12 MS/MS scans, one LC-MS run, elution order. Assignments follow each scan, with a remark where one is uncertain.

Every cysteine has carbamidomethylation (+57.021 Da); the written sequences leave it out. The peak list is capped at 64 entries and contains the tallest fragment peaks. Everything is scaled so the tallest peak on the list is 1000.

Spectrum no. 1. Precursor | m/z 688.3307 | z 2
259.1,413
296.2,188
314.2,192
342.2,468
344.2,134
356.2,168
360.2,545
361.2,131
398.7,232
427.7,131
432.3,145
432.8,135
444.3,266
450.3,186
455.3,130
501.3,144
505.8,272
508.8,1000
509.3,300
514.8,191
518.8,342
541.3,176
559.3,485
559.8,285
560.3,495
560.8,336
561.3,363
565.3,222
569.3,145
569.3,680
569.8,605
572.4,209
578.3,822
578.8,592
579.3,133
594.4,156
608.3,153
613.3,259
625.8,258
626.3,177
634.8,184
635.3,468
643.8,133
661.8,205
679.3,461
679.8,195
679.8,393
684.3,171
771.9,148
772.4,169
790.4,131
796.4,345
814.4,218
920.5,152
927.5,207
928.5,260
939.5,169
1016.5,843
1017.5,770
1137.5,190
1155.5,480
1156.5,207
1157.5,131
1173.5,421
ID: EETPEEKQTTIA [0.95]
Monoisotopic mass: 1374.6515 Da
Bond coverage: 4 of 11
Peak identities: 259.1: b2; 342.2: b3-H2O; 360.2: b3; 361.2: b3 13C; 508.8: y9++; 559.3: y10++; 679.3: p-H2O++; 772.4: y7-H2O; 790.4: y7; 1016.5: y9; 1155.5: b10-H2O; 1173.5: b10

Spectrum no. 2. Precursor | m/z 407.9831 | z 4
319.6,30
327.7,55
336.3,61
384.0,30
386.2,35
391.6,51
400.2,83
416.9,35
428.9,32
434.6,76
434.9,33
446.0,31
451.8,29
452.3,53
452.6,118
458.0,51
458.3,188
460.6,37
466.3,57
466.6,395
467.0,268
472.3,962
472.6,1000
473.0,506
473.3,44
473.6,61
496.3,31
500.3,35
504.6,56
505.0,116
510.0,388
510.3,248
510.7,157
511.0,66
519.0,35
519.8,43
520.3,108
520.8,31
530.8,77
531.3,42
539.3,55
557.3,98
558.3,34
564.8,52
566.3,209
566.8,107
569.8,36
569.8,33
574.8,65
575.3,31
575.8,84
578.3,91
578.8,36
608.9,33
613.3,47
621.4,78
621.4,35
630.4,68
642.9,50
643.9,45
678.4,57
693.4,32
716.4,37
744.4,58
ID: no peptide assigned

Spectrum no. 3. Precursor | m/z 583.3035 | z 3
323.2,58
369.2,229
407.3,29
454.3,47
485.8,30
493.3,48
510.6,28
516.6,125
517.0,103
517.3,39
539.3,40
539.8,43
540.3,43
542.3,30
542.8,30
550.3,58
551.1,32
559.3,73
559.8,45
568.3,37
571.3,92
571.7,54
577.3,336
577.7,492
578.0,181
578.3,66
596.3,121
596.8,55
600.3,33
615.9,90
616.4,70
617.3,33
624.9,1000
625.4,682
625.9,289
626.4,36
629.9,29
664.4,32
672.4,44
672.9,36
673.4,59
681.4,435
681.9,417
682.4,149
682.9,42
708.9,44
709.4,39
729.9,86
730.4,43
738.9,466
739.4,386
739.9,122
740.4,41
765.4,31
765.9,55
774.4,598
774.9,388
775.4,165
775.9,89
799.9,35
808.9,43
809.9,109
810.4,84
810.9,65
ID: EAADLGNEERKQKFL [0.99]
Monoisotopic mass: 1746.8901 Da
Bond coverage: 7 of 14
Peak identities: 369.2: b4-H2O; 407.3: y3; 516.6: y13+++; 577.7: p-H2O+++; 596.3: y9++; 615.9: y10-H2O++; 624.9: y10++; 681.4: y11++; 729.9: y12-H2O++; 738.9: y12++; 774.4: y13++; 809.9: y14++

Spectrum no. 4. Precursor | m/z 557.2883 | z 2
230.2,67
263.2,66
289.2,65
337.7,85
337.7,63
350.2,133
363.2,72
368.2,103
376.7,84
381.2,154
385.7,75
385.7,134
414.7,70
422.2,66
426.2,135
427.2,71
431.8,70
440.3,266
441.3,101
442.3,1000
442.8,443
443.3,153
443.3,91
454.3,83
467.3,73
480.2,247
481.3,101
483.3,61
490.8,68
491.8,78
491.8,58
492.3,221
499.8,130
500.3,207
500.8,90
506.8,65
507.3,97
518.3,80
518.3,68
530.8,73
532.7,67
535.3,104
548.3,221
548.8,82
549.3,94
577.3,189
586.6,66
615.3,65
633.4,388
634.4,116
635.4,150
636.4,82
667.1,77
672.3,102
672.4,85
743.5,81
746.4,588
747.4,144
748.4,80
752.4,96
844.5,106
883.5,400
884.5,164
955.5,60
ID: TEHLDRVML [0.99]
Monoisotopic mass: 1112.5648 Da
Bond coverage: 7 of 8
Peak identities: 263.2: y2; 350.2: b3-H2O; 368.2: b3; 442.3: y7++; 506.8: y8++; 518.3: y4; 548.3: p-H2O++; 615.3: y5-H2O; 633.4: y5; 634.4: y5 13C; 746.4: y6; 747.4: y6 13C; 752.4: b6; 883.5: y7; 884.5: y7 13C

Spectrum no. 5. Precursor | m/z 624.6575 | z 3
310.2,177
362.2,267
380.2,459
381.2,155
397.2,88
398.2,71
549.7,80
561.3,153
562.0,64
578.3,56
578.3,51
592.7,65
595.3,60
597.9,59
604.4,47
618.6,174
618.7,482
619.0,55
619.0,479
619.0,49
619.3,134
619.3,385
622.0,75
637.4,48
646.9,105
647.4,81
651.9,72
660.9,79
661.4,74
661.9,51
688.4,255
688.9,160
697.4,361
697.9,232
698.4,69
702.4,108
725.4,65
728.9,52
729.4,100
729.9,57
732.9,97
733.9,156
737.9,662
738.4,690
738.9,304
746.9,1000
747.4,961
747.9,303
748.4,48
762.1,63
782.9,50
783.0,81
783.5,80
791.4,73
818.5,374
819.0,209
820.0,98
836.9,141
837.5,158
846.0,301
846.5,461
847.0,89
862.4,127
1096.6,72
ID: TAHSPTPVAPHPVTVPTY [0.98]
Monoisotopic mass: 1870.9577 Da
Bond coverage: 10 of 17
Peak identities: 310.2: b3; 362.2: y3-H2O; 380.2: y3; 381.2: y3 13C; 397.2: b4; 595.3: b6; 618.7: p-H2O+++; 646.9: b13++; 661.4: y6-H2O; 688.4: b14-H2O++; 697.4: b14++; 729.4: y14-H2O++; 738.4: y14++; 746.9: b15++; 791.4: b8; 836.9: b17-H2O++; 846.0: b17++; 862.4: b9; 1096.6: b11

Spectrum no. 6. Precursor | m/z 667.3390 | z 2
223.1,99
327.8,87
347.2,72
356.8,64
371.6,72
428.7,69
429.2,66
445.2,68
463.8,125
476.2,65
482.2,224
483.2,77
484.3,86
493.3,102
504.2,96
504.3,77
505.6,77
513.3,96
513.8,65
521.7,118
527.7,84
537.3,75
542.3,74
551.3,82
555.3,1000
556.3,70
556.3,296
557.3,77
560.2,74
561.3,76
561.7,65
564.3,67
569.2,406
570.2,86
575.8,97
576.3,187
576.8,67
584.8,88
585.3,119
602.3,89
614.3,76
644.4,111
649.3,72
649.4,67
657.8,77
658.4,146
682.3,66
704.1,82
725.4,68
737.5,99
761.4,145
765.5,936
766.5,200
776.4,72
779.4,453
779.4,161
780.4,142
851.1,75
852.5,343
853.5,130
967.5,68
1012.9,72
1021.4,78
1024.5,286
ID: unidentified

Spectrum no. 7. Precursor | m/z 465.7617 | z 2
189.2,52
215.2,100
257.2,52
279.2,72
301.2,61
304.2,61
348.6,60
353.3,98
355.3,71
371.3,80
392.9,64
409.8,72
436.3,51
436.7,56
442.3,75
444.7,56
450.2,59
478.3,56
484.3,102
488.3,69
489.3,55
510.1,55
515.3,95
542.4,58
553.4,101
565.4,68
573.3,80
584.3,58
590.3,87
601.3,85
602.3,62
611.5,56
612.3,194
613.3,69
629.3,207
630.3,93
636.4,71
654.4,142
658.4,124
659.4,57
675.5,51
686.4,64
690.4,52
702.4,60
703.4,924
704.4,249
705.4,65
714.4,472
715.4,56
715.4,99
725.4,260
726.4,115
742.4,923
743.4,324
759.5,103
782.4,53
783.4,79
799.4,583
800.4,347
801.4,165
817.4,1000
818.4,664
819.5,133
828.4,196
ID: LNMRGGLGL [0.98]
Monoisotopic mass: 929.5117 Da
Bond coverage: 6 of 8
Peak identities: 189.2: y2; 515.3: b4; 601.3: a6; 612.3: b6-NH3; 613.3: b6-NH3 13C; 629.3: b6; 630.3: b6 13C; 686.4: y7-NH3; 703.4: y7; 704.4: y7 13C; 725.4: b7-NH3; 726.4: b7-NH3 13C; 742.4: b7; 743.4: b7 13C; 782.4: b8-NH3; 799.4: b8; 800.4: b8 13C; 817.4: y8; 818.4: y8 13C

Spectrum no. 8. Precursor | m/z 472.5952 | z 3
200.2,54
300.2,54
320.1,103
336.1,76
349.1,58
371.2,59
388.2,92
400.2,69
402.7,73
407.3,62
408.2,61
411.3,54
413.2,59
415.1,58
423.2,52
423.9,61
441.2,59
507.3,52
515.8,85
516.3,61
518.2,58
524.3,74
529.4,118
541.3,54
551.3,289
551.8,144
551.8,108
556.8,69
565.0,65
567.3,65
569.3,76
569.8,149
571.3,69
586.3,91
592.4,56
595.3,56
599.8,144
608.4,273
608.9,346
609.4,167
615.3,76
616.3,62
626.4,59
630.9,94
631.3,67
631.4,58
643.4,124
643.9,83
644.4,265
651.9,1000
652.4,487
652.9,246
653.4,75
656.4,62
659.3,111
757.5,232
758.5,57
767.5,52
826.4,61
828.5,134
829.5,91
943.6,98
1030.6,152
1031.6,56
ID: unidentified

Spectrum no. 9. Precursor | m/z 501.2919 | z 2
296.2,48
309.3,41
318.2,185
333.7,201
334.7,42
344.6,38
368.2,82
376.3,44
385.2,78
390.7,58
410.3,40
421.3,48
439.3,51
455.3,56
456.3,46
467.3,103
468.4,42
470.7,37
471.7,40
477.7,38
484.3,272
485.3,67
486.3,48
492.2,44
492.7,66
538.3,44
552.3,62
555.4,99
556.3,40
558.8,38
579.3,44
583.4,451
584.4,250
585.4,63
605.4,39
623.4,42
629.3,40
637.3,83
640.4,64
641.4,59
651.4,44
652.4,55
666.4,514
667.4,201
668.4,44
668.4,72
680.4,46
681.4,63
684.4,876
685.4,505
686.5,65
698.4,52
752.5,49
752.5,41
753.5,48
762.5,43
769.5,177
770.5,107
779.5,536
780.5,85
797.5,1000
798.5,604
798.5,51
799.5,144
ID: KAGQVVTIW [0.90]
Monoisotopic mass: 1000.5706 Da
Bond coverage: 5 of 8
Peak identities: 318.2: y2; 368.2: b4-NH3; 385.2: b4; 467.3: b5-NH3; 468.4: b5-NH3 13C; 484.3: b5; 485.3: b5 13C; 555.4: a6; 583.4: b6; 666.4: b7-H2O; 684.4: b7; 685.4: b7 13C; 769.5: a8; 779.5: b8-H2O; 797.5: b8; 798.5: b8 13C

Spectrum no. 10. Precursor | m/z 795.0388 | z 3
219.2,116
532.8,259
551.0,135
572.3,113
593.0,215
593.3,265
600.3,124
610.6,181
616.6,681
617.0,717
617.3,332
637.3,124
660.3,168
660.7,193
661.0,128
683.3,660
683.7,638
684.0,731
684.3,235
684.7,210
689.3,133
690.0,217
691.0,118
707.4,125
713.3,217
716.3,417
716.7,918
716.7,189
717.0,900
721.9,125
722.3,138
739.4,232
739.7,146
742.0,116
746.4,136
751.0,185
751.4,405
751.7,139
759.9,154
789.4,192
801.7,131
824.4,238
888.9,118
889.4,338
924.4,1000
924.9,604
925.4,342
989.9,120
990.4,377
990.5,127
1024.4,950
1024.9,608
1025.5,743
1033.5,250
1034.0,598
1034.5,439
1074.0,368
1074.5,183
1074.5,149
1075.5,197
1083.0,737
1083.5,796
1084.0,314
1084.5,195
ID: ESIKHEPENPPPYEEAMSVSL [0.90]
Monoisotopic mass: 2382.1049 Da
Bond coverage: 8 of 20
Peak identities: 219.2: y2; 532.8: b9++; 572.3: b10-H2O++; 617.0: b16+++; 707.4: b6-NH3; 751.0: b13-H2O++; 759.9: b13++; 789.4: p-H2O+++; 824.4: b14++; 888.9: b15++; 924.4: b16++; 990.4: b17++; 1034.0: b18++; 1083.5: b19++

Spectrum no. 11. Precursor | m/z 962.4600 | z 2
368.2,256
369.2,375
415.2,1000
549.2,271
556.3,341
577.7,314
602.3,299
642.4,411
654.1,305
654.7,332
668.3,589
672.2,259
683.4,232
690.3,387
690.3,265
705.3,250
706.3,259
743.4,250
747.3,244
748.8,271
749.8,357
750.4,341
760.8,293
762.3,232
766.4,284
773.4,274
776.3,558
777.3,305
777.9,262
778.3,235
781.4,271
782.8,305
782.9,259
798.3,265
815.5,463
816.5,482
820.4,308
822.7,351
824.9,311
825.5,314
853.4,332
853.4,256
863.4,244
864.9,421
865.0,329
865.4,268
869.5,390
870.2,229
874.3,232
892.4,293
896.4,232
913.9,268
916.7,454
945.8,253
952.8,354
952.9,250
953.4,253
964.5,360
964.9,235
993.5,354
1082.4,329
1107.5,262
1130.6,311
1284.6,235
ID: not identified

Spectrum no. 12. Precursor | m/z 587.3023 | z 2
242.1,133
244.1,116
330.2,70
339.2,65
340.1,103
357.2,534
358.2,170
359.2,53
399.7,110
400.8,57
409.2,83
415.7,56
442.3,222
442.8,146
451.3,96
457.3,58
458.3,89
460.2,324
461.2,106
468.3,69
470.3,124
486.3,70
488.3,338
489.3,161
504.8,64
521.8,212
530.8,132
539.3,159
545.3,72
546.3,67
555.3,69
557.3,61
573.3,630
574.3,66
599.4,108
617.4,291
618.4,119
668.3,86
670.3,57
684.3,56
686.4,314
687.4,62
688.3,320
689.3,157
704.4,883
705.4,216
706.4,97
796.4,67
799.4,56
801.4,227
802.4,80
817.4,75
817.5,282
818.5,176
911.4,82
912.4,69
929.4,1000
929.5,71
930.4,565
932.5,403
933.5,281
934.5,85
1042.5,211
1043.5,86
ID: [Acetyl]-AQDLSEKDLL [0.99]
Monoisotopic mass: 1172.5925 Da
Bond coverage: 8 of 9
Peak identities: 242.1: b2; 339.2: b3-H2O; 340.1: b3-NH3; 357.2: b3; 358.2: b3 13C; 409.2: y7++; 442.3: a4; 470.3: b4; 488.3: y4; 521.8: b9++ or y9-H2O++; 530.8: y9++; 539.3: b5-H2O; 557.3: b5; 599.4: y5-H2O; 617.4: y5; 618.4: y5 13C; 668.3: b6-H2O; 686.4: b6; 704.4: y6; 705.4: y6 13C; 796.4: b7-H2O; 817.5: y7; 818.5: y7 13C; 911.4: b8-H2O; 929.4: b8; 932.5: y8; 933.5: y8 13C; 1042.5: b9; 1043.5: b9 13C

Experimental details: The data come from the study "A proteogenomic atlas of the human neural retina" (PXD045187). The origin of the sample is Homo sapiens. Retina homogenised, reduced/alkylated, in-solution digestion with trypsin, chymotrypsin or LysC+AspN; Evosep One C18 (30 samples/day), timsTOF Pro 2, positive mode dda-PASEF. Recorded for this sample: material: neural retina; clinical group: healthy (no visual impairment). Enzyme used for proteolysis: chymotrypsin. The instrument was timsTOF Pro 2. The fragment scans are low resolution (about ±0.5 m/z).